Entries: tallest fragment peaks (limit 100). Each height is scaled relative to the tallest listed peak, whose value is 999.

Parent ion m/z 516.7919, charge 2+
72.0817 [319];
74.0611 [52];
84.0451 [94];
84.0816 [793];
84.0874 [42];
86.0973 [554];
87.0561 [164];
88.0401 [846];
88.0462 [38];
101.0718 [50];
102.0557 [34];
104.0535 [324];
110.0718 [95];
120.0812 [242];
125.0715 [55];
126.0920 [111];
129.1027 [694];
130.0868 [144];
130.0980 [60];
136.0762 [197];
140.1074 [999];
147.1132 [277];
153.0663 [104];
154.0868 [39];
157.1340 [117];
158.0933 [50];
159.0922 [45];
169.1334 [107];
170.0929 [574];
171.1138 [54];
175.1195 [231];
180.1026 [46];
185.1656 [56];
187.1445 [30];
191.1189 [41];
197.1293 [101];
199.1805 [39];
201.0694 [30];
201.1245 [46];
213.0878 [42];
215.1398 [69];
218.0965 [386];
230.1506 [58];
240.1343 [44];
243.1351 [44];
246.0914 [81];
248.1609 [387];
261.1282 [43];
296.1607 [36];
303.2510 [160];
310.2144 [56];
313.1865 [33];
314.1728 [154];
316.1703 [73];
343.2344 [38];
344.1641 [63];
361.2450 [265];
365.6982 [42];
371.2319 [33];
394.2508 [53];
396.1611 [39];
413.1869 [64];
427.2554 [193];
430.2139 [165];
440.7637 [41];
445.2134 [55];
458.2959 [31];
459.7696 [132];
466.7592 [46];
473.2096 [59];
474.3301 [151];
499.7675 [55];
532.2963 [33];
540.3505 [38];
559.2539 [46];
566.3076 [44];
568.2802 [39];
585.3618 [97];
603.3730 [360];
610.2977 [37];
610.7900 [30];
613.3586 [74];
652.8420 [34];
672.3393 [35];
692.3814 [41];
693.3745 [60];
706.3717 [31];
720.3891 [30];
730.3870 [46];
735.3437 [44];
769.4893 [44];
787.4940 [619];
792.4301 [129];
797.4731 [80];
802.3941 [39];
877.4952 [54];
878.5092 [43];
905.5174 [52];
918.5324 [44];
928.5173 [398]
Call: NMK[Propionyl]EILTK (high, 90%)
Formula: C45H81N11O14S | Calculated monoisotopic mass: 1031.5685 Da | Precursor error: +0.7 ppm | Matched intensity: 47% | Bond coverage: 7 of 7 | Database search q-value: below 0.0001 | Organism: Homo sapiens | Neutral mass: 1031.569 Da
Peak annotations:
| m/z | ion |
|---|---|
| 74.06 | immonium T |
| 84.05 | immonium E-H2O |
| 84.08 | immonium K-NH3 |
| 86.10 | immonium L/I |
| 87.06 | a(1) |
| 102.06 | immonium E |
| 104.05 | immonium M |
| 129.10 | y(1)-H2O |
| 130.09 | y(1)-NH3 |
| 147.11 | y(1) |
| 218.10 | a(2) |
| 230.15 | y(2)-H2O |
| 246.09 | b(2) |
| 248.16 | y(2) |
| 343.23 | y(3)-H2O |
| 361.25 | y(3) |
| 394.25 | y(6)++ |
| 413.19 | b(3)-NH3 |
| 427.26 | int K[Propionyl]EI |
| 430.21 | b(3) |
| 445.21 | int MK[Propionyl]E |
| 459.77 | y(7)++ |
| 474.33 | y(4) |
| 559.25 | b(4) |
| 585.36 | y(5)-H2O |
| 603.37 | y(5) |
| 672.34 | b(5) |
| 769.49 | y(6)-H2O |
| 787.49 | y(6) |
| 918.53 | y(7) |

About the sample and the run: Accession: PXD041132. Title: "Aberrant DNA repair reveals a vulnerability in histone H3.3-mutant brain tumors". The sample is from Homo sapiens. Experimental condition: strain: U2OS; material: cells (histone gel bands from total extract). The peptides result from digestion with trypsin. The peptide ions were fragmented by HCD; the mass spectrometer was Q Exactive HF.